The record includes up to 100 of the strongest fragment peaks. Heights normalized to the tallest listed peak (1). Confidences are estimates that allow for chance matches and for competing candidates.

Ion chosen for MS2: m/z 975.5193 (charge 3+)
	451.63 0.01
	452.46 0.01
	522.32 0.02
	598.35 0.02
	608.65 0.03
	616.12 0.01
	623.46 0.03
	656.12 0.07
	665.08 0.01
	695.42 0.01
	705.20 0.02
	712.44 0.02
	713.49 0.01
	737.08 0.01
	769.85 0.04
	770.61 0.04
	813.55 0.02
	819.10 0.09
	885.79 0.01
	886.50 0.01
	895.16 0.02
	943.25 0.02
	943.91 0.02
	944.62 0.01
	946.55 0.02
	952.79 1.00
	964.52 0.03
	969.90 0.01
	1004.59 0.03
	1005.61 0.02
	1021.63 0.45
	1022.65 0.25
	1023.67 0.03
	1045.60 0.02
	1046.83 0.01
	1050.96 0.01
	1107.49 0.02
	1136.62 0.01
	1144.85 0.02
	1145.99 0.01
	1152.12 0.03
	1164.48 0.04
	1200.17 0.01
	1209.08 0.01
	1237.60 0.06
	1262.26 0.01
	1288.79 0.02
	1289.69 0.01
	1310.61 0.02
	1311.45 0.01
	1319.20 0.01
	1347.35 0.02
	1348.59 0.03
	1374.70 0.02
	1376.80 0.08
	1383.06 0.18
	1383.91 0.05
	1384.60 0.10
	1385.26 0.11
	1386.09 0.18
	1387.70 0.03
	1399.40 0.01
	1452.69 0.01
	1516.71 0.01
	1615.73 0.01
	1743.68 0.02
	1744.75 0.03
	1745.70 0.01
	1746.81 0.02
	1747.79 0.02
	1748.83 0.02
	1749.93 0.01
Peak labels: nothing assigned
Leading candidate: no confident match
Measured neutral mass: 2923.536 Da

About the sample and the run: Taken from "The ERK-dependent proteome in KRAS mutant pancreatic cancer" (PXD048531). Material from Homo sapiens was analysed. The sample: material: cultured cells; health: pancreatic ductal adenocarcinoma (KRAS mutant); extract: total peptides (global proteome); multiplexed conditions: SCH772984 1 uM vs vehicle (DMSO), 1 h and 24 h; fraction: 8. For digestion, trypsin was used. The instrument in this experiment was Orbitrap Fusion Lumos; ions were fragmented by CID. MS2 resolution: low (0.5 m/z tolerance).